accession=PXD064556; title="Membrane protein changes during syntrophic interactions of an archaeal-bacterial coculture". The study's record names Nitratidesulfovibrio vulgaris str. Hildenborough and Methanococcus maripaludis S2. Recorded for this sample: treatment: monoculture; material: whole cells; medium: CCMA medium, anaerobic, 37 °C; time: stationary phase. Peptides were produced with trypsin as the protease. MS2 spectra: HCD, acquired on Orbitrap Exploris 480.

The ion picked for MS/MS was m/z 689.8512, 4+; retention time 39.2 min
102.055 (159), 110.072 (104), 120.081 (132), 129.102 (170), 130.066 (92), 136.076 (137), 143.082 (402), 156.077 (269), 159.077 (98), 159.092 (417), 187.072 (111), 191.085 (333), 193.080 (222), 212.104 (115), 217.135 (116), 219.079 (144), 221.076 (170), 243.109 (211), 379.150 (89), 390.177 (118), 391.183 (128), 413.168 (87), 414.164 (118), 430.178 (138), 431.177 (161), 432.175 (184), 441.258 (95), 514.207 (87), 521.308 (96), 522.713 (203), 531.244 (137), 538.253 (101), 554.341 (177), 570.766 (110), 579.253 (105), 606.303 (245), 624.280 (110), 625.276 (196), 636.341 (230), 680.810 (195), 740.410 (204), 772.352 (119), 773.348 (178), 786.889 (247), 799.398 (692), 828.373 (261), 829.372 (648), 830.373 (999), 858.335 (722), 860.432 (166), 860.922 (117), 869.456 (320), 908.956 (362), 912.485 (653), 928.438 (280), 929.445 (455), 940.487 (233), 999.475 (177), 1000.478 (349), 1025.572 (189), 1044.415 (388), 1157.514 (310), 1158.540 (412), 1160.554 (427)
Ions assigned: {"786.889": "y13++", "860.432": "y14++ +F", "908.956": "y15++ +P", "606.303": "y15+++", "441.258": "b4", "554.341": "b5 +I", "740.410": "b7 +GE", "869.456": "b8 +E", "940.487": "b9 +A", "129.102": "y1-H2O", "1000.478": "y17-NH3++", "156.077": "b3-NH3++", "102.055": "imm E", "120.081": "imm F", "136.076": "imm Y"}
Sequence: NRGLIGEEAPFSYDQFLEKAMNVK
How sure: good
Could also be: nothing close
Share of listed intensity explained: 21% | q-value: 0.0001 | Source protein: Small ribosomal subunit protein uS2 (rps2, Q6LZG2) | Position in protein: 179-202
Looks chimeric with: NGRDDNGEWLIYDFNLK/3 at m/z 690.33, with y4 521.308, y5 636.341, y6 799.398, b8 858.335, y7 912.485, y8 1025.572, b9 1044.415